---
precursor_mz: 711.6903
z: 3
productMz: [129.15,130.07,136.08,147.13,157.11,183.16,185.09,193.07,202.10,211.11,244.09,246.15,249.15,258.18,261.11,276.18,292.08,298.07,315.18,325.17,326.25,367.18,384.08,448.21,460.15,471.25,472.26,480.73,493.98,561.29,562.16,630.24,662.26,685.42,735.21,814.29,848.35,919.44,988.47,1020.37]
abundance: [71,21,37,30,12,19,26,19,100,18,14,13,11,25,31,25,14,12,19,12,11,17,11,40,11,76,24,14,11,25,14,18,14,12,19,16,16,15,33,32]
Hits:
1. (ac)-LKNSSIKTTTALSSLS(ph)CEK (0.60)
2. (ac)-LKNSSIKTTTALSS(ph)LSCEK (0.20)
3. (ac)-LKNSSIKTTTALS(ph)SLSCEK (0.15)
Source protein: DNA repair and recombination protein RAD54B (Rad54b, Q6PFE3) | Protein positions: 414-432 | Observed mass: 2132.049 Da
Fragment matches, assuming the first:
- 129.15: y(1)-H2O
- 448.21: y(4)-H3PO4
- 147.13: y(1)
- 276.18: y(2)
- 561.29: y(5)-H3PO4 or y(11)-H3PO4++
- 258.18: y(2)-H2O
- 735.21: y(7)-H3PO4
- 848.35: y(8)-H3PO4
- 919.44: y(9)-H3PO4
- 685.42: b(6)
- 460.15: y(9)-H3PO4++

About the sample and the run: The sample is from Mus musculus. Mass spectrometer used: Orbitrap Fusion Lumos. Fragments were measured at unit resolution, so match them within 0.5 m/z.